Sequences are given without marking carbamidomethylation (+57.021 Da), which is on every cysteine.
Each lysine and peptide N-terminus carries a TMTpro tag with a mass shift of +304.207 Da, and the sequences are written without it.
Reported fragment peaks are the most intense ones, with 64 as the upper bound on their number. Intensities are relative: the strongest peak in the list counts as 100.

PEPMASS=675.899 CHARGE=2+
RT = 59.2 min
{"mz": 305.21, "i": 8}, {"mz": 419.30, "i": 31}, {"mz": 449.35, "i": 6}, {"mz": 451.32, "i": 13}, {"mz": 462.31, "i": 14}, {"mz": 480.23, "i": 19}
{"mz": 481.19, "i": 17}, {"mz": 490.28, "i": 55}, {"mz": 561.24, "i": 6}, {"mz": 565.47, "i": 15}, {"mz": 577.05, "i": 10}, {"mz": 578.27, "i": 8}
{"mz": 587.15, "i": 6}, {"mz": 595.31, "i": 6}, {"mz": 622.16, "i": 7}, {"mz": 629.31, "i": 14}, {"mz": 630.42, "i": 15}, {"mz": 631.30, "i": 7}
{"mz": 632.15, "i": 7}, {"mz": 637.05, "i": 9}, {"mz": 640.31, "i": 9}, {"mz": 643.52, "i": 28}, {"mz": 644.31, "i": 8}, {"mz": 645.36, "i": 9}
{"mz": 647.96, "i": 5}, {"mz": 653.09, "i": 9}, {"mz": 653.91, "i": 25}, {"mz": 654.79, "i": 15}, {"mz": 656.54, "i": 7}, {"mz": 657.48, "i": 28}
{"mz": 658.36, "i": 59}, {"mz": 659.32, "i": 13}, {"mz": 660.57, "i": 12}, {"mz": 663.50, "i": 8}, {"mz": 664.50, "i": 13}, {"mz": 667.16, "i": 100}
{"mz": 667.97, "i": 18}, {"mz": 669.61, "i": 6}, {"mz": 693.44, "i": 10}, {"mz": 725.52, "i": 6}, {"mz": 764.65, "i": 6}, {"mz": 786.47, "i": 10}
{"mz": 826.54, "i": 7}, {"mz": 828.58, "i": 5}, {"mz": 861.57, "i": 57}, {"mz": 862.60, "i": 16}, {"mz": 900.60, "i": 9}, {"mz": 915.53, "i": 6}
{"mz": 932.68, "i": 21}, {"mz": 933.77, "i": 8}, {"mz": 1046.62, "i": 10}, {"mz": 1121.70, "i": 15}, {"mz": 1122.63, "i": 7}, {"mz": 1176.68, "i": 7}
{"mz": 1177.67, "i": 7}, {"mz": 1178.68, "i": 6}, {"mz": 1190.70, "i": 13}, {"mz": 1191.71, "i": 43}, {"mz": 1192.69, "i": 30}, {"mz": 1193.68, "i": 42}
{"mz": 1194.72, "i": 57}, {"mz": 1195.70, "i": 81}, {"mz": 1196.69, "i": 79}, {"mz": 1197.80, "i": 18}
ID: NAPAQNK
Match confidence: 0.99
Other possibilities: n/a
Calculated mass: 1349.7912 Da
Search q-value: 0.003
Protein match: Protein FAM135A (FAM135A, Q9P2D6)
Residues: 194-200
Measured neutral mass: 1349.783 Da
Residues the ladder does not order: none
Annotated peaks: 667.16 precursor-H2O²⁺, 658.36 b4, 861.57 y5, 490.28 b2, 419.30 b1, 932.68 y6, 862.60 y5 isotope, 565.47 y2, 462.31 a2, 659.32 b4 isotope, 451.32 y1, 786.47 b5, 693.44 y3, 900.60 b6, 640.31 b4-H2O, 933.77 y6 isotope, 915.53 y6-NH3, 764.65 y4

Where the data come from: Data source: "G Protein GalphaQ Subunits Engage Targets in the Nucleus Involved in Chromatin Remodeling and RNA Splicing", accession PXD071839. The sample is from Homo sapiens. Sample conditions: strain: HEK293A; material: cells; extract: streptavidin pulldown of biotinylated proteins; multiplexed conditions: Galphaq(Q209L)-TurboID, Galphaq(wild type)-TurboID, TurboID-CaaX control. Peptides were generated by digestion with trypsin. Instrument: Orbitrap Fusion (fragmentation by CID). Expect fragment mass errors of up to 0.5 m/z.